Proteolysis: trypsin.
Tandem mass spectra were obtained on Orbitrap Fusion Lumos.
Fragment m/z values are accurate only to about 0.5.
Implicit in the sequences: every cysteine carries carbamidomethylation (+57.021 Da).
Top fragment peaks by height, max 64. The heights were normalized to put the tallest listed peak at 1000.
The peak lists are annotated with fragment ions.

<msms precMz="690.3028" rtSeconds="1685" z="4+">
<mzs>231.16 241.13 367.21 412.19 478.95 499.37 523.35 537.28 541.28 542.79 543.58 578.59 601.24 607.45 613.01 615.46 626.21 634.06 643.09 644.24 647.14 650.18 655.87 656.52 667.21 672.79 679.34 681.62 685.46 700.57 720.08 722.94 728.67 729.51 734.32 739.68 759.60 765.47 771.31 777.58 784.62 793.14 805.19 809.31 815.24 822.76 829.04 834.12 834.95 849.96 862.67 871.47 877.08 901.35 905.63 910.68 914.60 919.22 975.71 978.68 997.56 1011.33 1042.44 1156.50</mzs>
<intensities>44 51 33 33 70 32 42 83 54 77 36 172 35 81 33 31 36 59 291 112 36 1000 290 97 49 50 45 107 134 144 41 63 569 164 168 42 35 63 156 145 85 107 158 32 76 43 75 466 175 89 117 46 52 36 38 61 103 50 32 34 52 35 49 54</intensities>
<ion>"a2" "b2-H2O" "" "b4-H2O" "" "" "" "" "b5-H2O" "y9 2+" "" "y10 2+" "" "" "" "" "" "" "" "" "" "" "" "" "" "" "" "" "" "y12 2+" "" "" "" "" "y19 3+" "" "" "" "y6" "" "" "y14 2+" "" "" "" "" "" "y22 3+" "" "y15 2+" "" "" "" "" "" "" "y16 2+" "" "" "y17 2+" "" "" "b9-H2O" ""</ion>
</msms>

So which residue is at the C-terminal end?
Arginine [R].

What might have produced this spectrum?
EEGNEEDKENQGDEAQGQQPSQRR (99%)

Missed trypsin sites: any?
After K8 and R23; 2 in total.

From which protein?
Y-box-binding protein 1 (YBX1, A0ABM5EL48), residues 296 to 319.